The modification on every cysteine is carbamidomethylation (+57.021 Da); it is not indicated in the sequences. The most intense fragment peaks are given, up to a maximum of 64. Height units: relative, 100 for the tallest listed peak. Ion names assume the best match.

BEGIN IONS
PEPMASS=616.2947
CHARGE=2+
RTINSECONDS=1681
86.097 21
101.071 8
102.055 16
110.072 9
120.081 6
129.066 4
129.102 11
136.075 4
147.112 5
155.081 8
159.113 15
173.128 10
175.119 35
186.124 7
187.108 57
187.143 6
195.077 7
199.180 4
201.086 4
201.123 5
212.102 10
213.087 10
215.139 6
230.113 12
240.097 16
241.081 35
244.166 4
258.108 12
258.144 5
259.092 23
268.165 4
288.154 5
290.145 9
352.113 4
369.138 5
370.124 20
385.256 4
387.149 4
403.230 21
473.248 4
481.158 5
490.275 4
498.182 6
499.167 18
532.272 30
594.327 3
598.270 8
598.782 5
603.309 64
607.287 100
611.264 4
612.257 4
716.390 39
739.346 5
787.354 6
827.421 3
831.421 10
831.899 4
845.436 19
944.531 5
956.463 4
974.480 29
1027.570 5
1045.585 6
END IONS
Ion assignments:
86.097	Imm-L/I
101.071	a1
102.055	Imm-E
175.119	y1
201.086	AE internal
230.113	a2
240.097	b2-H2O
241.081	b2-NH3
258.108	b2
259.092	EE internal
290.145	y2
369.138	b3-H2O
370.124	b3-NH3
387.149	b3
403.230	y3
498.182	b4-H2O
499.167	b4-NH3
532.272	y4
603.309	y5
607.287	precursor-H2O^2
611.264	b5-H2O
612.257	b5-NH3
716.390	y6
827.421	y7-H2O
845.436	y7
956.463	y8-H2O
974.480	y8
Sequence: QEEELAELDR
Posterior probability: 99%
Also possible: nothing close
Precursor error: +1.7 ppm
Explained intensity: 67%
Bond coverage: 8 of 9
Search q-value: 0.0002
From protein: Uncharacterized protein (PSYICH_LOCUS8518, A0A9P0GG61)
Protein positions: 675-684
Precursor neutral mass: 1230.575 Da
Residues the ladder does not order: Q1-E2

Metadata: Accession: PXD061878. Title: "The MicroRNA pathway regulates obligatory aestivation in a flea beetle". The biological material was derived from Psylliodes chrysocephalus. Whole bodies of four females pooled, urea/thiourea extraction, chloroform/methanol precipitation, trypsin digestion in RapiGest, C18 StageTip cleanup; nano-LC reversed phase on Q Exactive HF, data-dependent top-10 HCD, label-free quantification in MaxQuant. Sample details: material: whole body, adult females (pool of 4). The digest was prepared with trypsin. Fragmentation by HCD.